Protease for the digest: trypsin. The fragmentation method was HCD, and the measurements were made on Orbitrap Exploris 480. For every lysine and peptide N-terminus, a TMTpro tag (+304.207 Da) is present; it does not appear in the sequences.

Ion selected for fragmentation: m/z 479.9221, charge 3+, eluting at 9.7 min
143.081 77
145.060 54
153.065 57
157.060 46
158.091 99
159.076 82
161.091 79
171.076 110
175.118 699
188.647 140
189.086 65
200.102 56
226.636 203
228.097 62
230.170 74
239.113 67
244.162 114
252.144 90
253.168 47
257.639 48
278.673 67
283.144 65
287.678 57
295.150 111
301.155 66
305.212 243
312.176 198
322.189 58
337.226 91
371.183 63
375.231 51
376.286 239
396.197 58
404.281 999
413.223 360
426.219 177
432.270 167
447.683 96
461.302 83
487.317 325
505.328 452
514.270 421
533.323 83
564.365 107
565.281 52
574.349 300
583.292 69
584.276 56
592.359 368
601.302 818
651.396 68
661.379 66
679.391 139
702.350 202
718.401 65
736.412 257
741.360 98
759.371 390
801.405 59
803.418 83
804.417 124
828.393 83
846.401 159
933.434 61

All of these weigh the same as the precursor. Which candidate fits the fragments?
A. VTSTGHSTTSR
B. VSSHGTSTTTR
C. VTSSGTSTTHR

Option C. Matched b and y ions by option: 6 for A, 4 for B and 16 for C.

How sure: 99%
Assigned peaks: 145.060 (internal SG); 158.091 (y1-NH3); 159.076 (internal GT); 161.091 (internal TS-CO); 171.076 (internal TS-H2O); 175.118 (y1); 189.086 (internal TS); 239.113 (internal TH); 257.639 (y4^2); 295.150 (y2-NH3); 301.155 (y5^2); 305.212 (intact tag); 312.176 (y2); 371.183 (y7-H2O^2); 376.286 (a1); 396.197 (y3-NH3); 404.281 (b1); 413.223 (y3); 487.317 (b2-H2O); 505.328 (b2); 514.270 (y4); 564.365 (a3); 574.349 (b3-H2O); 583.292 (y5-H2O); 584.276 (y5-NH3); 592.359 (b3); 601.302 (y5); 651.396 (a4); 661.379 (b4-H2O); 679.391 (b4); 702.350 (y6); 718.401 (b5-H2O); 736.412 (b5); 741.360 (y7-H2O); 759.371 (y7); 828.393 (y8-H2O); 846.401 (y8); 933.434 (y9)